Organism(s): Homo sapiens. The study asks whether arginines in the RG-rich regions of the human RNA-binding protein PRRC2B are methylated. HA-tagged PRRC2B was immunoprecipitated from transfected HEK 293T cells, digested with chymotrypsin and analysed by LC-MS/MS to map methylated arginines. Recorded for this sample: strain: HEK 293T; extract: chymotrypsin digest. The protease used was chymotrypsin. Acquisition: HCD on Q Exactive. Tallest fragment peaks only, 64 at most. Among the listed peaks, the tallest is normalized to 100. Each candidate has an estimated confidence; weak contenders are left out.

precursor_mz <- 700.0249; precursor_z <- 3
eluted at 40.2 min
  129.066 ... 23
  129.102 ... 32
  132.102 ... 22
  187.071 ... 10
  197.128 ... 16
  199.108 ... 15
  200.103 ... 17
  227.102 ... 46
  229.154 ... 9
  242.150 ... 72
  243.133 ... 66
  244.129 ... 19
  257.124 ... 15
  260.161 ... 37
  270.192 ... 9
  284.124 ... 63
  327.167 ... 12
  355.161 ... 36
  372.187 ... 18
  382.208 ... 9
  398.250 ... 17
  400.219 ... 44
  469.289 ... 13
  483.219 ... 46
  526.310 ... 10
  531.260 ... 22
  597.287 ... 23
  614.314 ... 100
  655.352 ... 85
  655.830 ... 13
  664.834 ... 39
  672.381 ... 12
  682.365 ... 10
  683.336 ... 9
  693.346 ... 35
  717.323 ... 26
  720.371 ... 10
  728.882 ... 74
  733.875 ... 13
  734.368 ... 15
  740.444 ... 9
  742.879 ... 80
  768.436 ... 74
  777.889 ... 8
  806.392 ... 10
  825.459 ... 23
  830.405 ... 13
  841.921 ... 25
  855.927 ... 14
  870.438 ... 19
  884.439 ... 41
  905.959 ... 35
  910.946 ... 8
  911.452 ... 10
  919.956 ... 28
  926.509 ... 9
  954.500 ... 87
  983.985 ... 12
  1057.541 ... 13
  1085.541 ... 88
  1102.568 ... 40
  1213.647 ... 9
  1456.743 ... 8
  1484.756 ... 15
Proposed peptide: RIQAGEIGEMKDGVPEGAQL
Estimated probability: 99%
Modified residues: none
Theoretical neutral mass: 2097.0525 Da
Matched intensity: 79%
Backbone bonds with an ion: 17 of 19
Residues the ladder does not order: R1-I2, P15-E16
Assigned peaks: 132.102: y1 +L | 260.161: y2 +Q | 614.314: y6 | 270.192: b2 +RI | 398.250: b3 +Q | 469.289: b4 +A | 526.310: b5 +G | 655.352: b6 +E | 768.436: b7 +I | 825.459: b8 +G | 954.500: b9 +E | 1085.541: b10 +M | 1213.647: b11 +K | 664.834: b12^2 +D | 693.346: b13^2 +G | 1484.756: b14 +V | 742.879: b14^2 | 855.927: b16^2 +PE | 884.439: b17^2 +G | 919.956: b18^2 +A | 983.985: b19^2 +Q | 242.150: y2-18 | 243.133: y2-17 | 597.287: y6-17 | 806.392: y16-18^2 | 655.830: b12-18^2 | 733.875: b14-18^2 | 734.368: b14-17^2 | 910.946: b18-18^2 | 911.452: b18-17^2 | 740.444: a7 | 926.509: a9 | 1057.541: a10 | 129.066: internal-AG | 187.071: internal-GE | 197.128: internal-VP | 199.108: internal-PE-28 | 200.103: internal-QA | 227.102: internal-PE | 244.129: internal-KD | 257.124: internal-QAG | 284.124: internal-PEG | 355.161: internal-PEGA | 400.219: internal-KDGV | 483.219: internal-PEGAQ